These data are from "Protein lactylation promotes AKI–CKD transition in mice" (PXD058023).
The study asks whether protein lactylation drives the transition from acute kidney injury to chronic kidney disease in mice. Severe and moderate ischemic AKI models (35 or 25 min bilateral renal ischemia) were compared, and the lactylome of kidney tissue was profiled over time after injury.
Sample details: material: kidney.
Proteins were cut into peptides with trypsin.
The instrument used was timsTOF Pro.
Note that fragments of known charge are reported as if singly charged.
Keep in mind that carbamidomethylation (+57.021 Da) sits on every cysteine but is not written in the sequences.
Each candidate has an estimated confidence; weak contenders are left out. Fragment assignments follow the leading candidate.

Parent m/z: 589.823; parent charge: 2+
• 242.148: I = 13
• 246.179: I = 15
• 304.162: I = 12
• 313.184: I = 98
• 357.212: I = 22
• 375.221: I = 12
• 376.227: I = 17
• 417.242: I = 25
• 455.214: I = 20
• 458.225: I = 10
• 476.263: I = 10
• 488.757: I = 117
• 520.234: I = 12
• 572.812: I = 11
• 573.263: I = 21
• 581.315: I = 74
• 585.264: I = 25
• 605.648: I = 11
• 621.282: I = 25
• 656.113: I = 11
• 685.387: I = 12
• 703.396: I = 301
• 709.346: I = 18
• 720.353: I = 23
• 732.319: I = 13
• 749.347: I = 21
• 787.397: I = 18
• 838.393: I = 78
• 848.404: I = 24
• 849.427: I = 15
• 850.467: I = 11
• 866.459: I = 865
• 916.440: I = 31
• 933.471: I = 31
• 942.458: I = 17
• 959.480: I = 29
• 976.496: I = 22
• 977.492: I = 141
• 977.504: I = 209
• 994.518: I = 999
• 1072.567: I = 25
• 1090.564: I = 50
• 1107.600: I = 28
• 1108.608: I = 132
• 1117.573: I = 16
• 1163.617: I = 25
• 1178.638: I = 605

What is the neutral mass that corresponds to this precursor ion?
First m/z − 1.00728, then × 2: 1177.631 Da.

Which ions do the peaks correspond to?
246.179 is y2 +VK | 375.221 is y3 +E | 703.396 is y5 +NK[hydroxyisobutyryl] | 866.459 is y6 +Y | 994.518 is y7 +Q | 1107.600 is y8 +L | 313.184 is b3 +ALQ | 933.471 is b7 | 357.212 is y3-H2O | 685.387 is y5-H2O | 849.427 is y6-NH3 | 976.496 is y7-H2O | 977.492 is y7-NH3 | 488.757 is y7-H2O²⁺ | 1090.564 is y8-NH3 | 573.263 is b5-NH3 | 787.397 is b6-NH3 | 916.440 is b7-NH3 | 458.225 is b7-H2O²⁺ | 581.315 is precursor-NH3²⁺ | 1178.638 is precursor | 242.148 is int. LQ | 621.282 is int. YNK[hydroxyisobutyryl]E

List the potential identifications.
{"ALQYNK[hydroxyisobutyryl]EVK": 0.90}

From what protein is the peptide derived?
3'(2'),5'-bisphosphate nucleotidase 1 (Bpnt1, Q9Z0S1), residues 269 to 277.

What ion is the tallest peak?
Ion: y7. m/z: 994.518. Corresponds to the last 7 residues (QYNKEVK), charge 1+.

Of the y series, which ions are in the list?
y2, y3, y5, y6, y7 and y8.